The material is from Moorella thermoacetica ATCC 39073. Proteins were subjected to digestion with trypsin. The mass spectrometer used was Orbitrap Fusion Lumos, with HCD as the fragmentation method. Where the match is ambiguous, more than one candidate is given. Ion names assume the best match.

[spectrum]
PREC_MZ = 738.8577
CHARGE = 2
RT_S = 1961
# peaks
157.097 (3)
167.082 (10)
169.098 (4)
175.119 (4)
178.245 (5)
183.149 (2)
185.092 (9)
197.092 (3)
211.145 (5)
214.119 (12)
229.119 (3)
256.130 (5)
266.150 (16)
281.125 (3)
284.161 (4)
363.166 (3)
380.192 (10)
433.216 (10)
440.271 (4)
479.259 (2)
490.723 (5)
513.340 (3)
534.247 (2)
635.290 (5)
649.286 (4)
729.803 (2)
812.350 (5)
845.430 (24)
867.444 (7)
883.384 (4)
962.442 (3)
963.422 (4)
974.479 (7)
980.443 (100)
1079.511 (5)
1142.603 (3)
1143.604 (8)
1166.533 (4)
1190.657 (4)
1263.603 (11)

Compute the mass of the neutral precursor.
1475.701 Da, found by subtracting 1.00728 from the m/z and multiplying the difference by 2.

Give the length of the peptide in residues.
It contains 14 residues.

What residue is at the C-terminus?
Arginine (R).

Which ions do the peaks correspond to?
175.12: y1 +R
433.22: y4 +SNG
649.29: y6 +TD
812.35: y7 +Y
883.38: y8 +A
980.44: y9 +P
490.72: y9^2
1079.51: y10 +V
1166.53: y11 +S
1263.60: y12 +P
214.12: b2 +VN
962.44: y9-H2O
963.42: y9-NH3
197.09: b2-NH3
380.19: b4-H2O
479.26: b5-H2O
157.10: internal PS-CO
167.08: internal PS-H2O
169.10: internal PA
185.09: internal PS
266.15: internal PSV-H2O
284.16: internal PSV

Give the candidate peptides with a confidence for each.
- VNPSVPAYTDSNGR (prob. 0.99)